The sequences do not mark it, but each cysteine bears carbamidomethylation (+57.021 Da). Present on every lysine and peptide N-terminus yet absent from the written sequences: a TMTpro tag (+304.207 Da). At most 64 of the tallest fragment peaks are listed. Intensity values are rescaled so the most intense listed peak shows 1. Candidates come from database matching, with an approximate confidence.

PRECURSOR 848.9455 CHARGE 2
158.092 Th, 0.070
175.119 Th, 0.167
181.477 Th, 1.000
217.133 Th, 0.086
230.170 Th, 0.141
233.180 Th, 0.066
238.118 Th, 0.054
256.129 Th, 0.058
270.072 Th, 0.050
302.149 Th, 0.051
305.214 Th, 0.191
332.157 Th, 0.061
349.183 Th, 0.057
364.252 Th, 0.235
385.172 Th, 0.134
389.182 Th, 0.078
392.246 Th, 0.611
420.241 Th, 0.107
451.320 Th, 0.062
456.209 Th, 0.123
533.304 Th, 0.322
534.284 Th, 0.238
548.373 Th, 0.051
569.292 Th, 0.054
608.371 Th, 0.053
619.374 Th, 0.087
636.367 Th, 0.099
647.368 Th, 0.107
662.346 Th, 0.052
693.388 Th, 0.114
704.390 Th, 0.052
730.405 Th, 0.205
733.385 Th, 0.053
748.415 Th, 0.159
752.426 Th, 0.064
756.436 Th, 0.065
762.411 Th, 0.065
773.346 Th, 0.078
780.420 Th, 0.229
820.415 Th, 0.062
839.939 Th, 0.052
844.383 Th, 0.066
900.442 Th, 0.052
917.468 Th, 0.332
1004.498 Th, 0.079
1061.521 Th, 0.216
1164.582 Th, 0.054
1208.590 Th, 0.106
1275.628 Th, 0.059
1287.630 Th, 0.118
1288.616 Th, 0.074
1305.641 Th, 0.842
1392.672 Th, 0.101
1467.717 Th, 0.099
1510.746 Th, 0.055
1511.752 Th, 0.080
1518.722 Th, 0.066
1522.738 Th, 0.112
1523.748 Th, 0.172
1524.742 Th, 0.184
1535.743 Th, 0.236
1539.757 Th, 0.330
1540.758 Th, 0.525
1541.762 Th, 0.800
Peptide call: SPFGSPSAEALSSR
P(correct): 0.99
Mods: only the fixed ones
Molecular formula: C67[13C]7H118N18[15N]2O25
Bonds covered: 11 of 13
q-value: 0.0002
From protein: GRB2-associated and regulator of MAPK protein (Garem1, Q3UFT3)
Measured neutral mass: 1695.876 Da
Order not fixed by the main ion series: A10-L11
Ion assignments:
158.092 Th, 0.070 y1-NH3+
175.119 Th, 0.167 y1+
181.477 Th, 1.000 unknown
217.133 Th, 0.086 unknown
230.170 Th, 0.141 unknown
233.180 Th, 0.066 unknown
238.118 Th, 0.054 internal PSA-H2O
256.129 Th, 0.058 internal PSA
270.072 Th, 0.050 unknown
302.149 Th, 0.051 internal PFG
305.214 Th, 0.191 intact tag
332.157 Th, 0.061 y3-NH3+
349.183 Th, 0.057 y3+
364.252 Th, 0.235 a1+
385.172 Th, 0.134 internal PSAE
389.182 Th, 0.078 internal PFGS
392.246 Th, 0.611 b1+
420.241 Th, 0.107 unknown
451.320 Th, 0.062 unknown
456.209 Th, 0.123 internal PSAEA
533.304 Th, 0.322 y5+
534.284 Th, 0.238 unknown
548.373 Th, 0.051 unknown
569.292 Th, 0.054 internal PSAEAL
608.371 Th, 0.053 a3+
619.374 Th, 0.087 unknown
636.367 Th, 0.099 b3+
647.368 Th, 0.107 unknown
662.346 Th, 0.052 y6+
693.388 Th, 0.114 b4+
704.390 Th, 0.052 unknown
730.405 Th, 0.205 unknown
733.385 Th, 0.053 y7+
748.415 Th, 0.159 unknown
752.426 Th, 0.064 a5+
756.436 Th, 0.065 unknown
762.411 Th, 0.065 b5-H2O+
773.346 Th, 0.078 unknown
780.420 Th, 0.229 b5+
820.415 Th, 0.062 y8+
839.939 Th, 0.052 parent-H2O++
844.383 Th, 0.066 unknown
900.442 Th, 0.052 y9-NH3+
917.468 Th, 0.332 y9+
1004.498 Th, 0.079 y10+
1061.521 Th, 0.216 y11+
1164.582 Th, 0.054 b9+
1208.590 Th, 0.106 y12+
1275.628 Th, 0.059 unknown
1287.630 Th, 0.118 y13-H2O+
1288.616 Th, 0.074 y13-NH3+
1305.641 Th, 0.842 y13+
1392.672 Th, 0.101 unknown
1467.717 Th, 0.099 unknown
1510.746 Th, 0.055 unknown
1511.752 Th, 0.080 unknown
1518.722 Th, 0.066 unknown
1522.738 Th, 0.112 unknown
1523.748 Th, 0.172 unknown
1524.742 Th, 0.184 unknown
1535.743 Th, 0.236 unknown
1539.757 Th, 0.330 unknown
1540.758 Th, 0.525 unknown
1541.762 Th, 0.800 unknown

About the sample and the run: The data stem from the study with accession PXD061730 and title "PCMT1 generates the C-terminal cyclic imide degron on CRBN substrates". Organisms in this study: Homo sapiens and Mus musculus. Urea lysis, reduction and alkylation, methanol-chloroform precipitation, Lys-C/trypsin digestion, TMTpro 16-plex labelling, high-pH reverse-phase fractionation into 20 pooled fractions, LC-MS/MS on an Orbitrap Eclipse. Peptides were produced with trypsin as the protease. MS/MS on Orbitrap Eclipse, fragmentation by HCD.